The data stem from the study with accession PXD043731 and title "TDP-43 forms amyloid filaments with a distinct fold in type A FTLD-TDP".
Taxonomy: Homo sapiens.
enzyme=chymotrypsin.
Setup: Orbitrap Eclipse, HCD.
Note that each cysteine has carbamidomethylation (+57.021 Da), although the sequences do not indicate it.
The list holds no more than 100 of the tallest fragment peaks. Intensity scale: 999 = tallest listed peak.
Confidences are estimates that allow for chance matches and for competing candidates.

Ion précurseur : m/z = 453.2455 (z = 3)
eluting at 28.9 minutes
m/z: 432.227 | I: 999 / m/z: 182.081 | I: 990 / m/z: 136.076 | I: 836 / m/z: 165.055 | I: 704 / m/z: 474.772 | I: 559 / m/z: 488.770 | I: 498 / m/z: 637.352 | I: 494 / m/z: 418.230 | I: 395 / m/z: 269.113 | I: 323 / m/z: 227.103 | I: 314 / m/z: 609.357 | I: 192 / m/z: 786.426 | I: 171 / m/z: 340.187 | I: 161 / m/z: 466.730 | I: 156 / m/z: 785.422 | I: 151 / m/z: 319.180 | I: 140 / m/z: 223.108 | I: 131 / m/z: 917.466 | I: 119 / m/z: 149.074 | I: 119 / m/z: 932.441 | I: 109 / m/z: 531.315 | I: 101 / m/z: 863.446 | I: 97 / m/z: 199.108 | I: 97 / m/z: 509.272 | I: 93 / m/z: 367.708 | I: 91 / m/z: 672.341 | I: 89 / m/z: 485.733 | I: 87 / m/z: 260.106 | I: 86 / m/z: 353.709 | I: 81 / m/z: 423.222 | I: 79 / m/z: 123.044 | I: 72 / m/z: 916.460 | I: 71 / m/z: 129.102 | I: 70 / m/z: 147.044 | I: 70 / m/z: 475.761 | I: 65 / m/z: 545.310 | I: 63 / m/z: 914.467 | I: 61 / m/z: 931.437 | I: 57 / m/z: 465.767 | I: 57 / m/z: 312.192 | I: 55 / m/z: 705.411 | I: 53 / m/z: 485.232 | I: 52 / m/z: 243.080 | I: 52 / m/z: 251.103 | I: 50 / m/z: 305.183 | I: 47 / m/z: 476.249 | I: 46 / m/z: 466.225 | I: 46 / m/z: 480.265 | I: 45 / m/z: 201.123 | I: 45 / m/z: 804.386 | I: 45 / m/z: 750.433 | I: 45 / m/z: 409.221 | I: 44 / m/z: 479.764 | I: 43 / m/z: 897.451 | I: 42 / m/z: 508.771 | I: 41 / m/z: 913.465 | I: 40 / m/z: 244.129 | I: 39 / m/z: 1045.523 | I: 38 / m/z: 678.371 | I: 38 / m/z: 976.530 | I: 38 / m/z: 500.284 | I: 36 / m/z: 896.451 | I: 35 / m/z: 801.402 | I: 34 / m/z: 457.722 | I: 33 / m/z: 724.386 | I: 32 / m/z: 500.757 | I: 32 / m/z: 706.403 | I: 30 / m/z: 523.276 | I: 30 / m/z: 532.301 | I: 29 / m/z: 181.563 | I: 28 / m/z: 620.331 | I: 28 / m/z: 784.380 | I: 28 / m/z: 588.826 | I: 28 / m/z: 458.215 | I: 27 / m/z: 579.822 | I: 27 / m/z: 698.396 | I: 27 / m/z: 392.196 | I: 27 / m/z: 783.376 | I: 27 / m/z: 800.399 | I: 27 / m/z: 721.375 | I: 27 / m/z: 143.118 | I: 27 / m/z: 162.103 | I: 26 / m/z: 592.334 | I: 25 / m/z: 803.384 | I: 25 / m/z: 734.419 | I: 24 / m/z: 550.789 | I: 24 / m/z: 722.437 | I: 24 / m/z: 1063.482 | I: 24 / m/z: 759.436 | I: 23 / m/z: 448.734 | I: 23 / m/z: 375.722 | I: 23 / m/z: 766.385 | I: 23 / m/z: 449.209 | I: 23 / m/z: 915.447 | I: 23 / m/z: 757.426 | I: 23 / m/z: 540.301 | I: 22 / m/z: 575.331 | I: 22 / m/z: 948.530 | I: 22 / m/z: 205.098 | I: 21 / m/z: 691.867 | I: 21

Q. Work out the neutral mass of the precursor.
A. 1356.715 Da, obtained as 3 × (m/z − 1.00728).

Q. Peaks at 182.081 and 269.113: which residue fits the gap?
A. They sit 87.032 apart, and that matches serine (S) (residue mass 87.032).

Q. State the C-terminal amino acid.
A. Tyrosine, i.e. Y.

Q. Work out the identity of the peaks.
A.
* 136.076 = Y immonium
* 182.081 = y1
* 199.108 = PE-CO internal
* 201.123 = IS internal
* 227.103 = PE internal
* 251.103 = y2-H2O
* 269.113 = y2
* 319.180 = b5 2+
* 340.187 = PEI internal
* 367.708 = b6 2+
* 423.222 = b7-H2O 2+
* 432.227 = b7 2+
* 479.764 = b8-H2O 2+
* 480.265 = b8-H2O 2+ iso1
* 488.770 = b8 2+
* 540.301 = PEIIS internal
* 545.310 = b9 2+
* 579.822 = b10-H2O 2+
* 588.826 = b10 2+
* 609.357 = a5
* 620.331 = b5-NH3
* 637.352 = b5
* 721.375 = y6
* 863.446 = b7
* 948.530 = a8
* 976.530 = b8

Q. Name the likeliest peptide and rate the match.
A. RKQSHPEIISY (confidence 99%)

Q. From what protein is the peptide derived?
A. LETM1 domain-containing protein 1 (LETMD1, Q6P1Q0), residues 187 to 197.

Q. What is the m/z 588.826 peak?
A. The peak at m/z 588.826 is assigned to b10 2+, which represents the first 10 residues (RKQSHPEIIS), charge 2+.

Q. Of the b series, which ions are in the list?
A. b5, b6, b7, b8, b9 and b10.